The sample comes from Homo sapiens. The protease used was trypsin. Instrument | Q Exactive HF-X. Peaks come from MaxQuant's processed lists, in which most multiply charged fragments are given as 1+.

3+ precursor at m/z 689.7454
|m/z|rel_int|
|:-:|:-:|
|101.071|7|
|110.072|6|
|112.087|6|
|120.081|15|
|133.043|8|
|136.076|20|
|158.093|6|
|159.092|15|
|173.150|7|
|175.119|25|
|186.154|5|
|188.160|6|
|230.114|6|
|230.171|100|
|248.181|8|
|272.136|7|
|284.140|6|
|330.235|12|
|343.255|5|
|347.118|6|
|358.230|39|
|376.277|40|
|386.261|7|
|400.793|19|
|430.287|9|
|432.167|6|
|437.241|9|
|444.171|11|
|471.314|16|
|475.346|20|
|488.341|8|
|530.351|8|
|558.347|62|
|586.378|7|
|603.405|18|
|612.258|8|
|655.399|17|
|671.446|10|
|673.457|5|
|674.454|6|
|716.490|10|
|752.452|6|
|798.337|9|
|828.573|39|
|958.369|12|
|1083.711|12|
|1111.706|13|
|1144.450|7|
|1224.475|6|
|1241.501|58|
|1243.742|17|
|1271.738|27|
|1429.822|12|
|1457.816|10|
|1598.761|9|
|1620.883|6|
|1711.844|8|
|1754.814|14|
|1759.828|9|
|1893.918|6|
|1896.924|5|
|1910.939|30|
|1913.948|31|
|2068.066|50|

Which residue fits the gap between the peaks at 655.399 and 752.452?
The gap is 97.053, which matches proline (P), residue mass 97.053.

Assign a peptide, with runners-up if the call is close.
[TMT6plex]-LSQPPLEQTQLQVK[TMT6plex] (confidence 99%)

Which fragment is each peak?
376.277 y1, 475.346 y2, 603.405 y3, 716.490 y4, 343.255 b1, 430.287 b2, 558.347 b3, 655.399 b4, 752.452 b5, 586.378 y3-NH3, 530.351 a3, 437.241 int. PPLE, 101.071 immonium Q, 230.171 intact tag